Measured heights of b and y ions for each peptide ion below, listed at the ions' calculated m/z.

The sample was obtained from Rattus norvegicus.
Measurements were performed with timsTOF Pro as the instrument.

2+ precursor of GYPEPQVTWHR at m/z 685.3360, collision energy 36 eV
221.09 32 b2
318.14 33 b3
447.19 43 b4
498.26 29 y3
599.30 37 y4
672.30 25 b6
698.37 42 y5
826.43 36 y6
923.48 100 y7
1052.53 25 y8
1149.58 17 y9

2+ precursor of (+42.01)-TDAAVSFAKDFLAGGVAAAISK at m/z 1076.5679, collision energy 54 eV
330.13 46 b3
401.17 38 b4
418.27 52 y4
489.30 54 y5
500.24 47 b5
560.34 43 y6
587.27 100 b6
659.41 44 y7
773.45 46 y9
805.37 49 b8
1048.49 42 b10
1104.64 61 y12
1195.56 58 b11
1219.67 44 y13
1418.80 25 y15

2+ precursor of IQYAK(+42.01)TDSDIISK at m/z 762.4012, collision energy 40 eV
234.14 30 y2
242.15 59 b2
347.23 40 y3
405.21 100 b3
460.31 66 y4
476.25 62 b4
575.34 63 y5
646.36 45 b5
662.37 30 y6
747.40 75 b6
777.40 41 y7
862.43 52 b7
878.45 88 y8
1048.55 44 y9
1119.59 45 y10
1177.57 7 b10
1282.65 43 y11

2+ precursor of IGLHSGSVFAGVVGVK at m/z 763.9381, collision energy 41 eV
402.27 58 y4
421.26 76 b4
508.29 90 b5
558.36 83 y6
629.40 23 y7
652.34 77 b7
751.41 48 b8
776.47 98 y8
875.53 100 y9
969.52 34 b10
1019.59 43 y11
1026.54 49 b11
1106.62 57 y12
1125.61 47 b12
1243.68 48 y13
1281.69 24 b14
1380.76 73 b15

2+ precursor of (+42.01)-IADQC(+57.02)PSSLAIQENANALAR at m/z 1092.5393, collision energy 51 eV
227.14 27 b2
246.16 22 y2
342.17 12 b3
359.24 10 y3
430.28 24 y4
470.22 36 b4
544.32 35 y5
615.36 31 y6
630.26 100 b5
727.31 31 b6
729.40 51 y7
814.34 28 b7
858.44 22 y8
901.37 26 b8
986.50 46 y9
1014.46 4 b9
1085.49 34 b10
1099.59 16 y10
1170.62 48 y11
1198.58 9 b11
1283.71 12 y12
1326.64 13 b12
1370.74 5 y13
1455.68 5 b13
1554.82 16 y15

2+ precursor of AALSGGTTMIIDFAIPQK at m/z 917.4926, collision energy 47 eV
256.17 39 b3
275.17 42 y2
372.22 100 y3
485.31 20 y4
556.35 69 y5
659.34 22 b8
703.41 23 y6
790.38 19 b9
818.44 12 y7
903.46 4 b10
931.52 38 y8
1016.54 11 b11
1044.61 12 y9
1278.64 18 b13

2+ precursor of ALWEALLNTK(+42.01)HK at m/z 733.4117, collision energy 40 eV
284.17 58 y2
371.21 34 b3
454.28 58 y3
500.25 46 b4
555.32 32 y4
571.29 46 b5
669.37 100 y5
684.37 45 b6
782.45 19 y6
797.46 26 b7
895.54 98 y7
966.57 67 y8
1095.62 17 y9
1281.69 39 y10

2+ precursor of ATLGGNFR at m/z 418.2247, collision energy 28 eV
286.18 3 b3
322.19 4 y2
343.20 5 b4
400.22 6 b5
436.23 5 y3
493.25 14 y4
550.27 100 y5
661.33 2 b7
663.36 57 y6
764.40 5 y7

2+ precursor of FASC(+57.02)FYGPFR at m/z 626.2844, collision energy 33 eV
219.11 26 b2
306.14 34 b3
419.24 39 y3
466.18 27 b4
476.26 41 y4
613.24 33 b5
639.32 46 y5
776.31 29 b6
786.39 100 y6
833.33 7 b7
930.38 15 b8
946.42 27 y7
1033.46 47 y8
1104.49 19 y9

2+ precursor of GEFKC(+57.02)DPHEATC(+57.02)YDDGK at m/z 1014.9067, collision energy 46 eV
319.16 68 y3
434.19 87 y4
597.25 60 y5
737.29 100 b6
757.28 38 y6
858.33 65 y7
929.37 55 y8
971.40 61 b8
1100.45 14 b9
1292.52 52 y11

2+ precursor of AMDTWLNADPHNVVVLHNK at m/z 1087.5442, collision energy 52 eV
398.21 10 y3
610.37 41 y5
808.50 48 y7
832.37 10 b7
922.55 58 y8
1018.43 100 b9
1156.66 43 y10

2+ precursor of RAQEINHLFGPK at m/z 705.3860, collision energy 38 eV
244.17 70 y2
301.19 93 y3
448.26 78 y4
485.25 51 b4
561.34 28 y5
598.33 40 b5
698.40 9 y6
712.37 69 b6
849.43 100 b7
925.53 11 y8
962.52 12 b8
1054.57 86 y9
1109.59 39 b9
1166.61 44 b10

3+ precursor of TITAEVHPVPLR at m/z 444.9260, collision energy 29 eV
316.19 14 b3
359.72 100 y6^2
385.26 38 y3
409.26 27 y7^2
473.78 13 y8^2
484.32 19 y4
509.30 19 y9^2
559.82 32 y10^2
581.38 78 y5
718.44 32 y6
817.50 21 y7
946.55 7 y8
1017.58 10 y9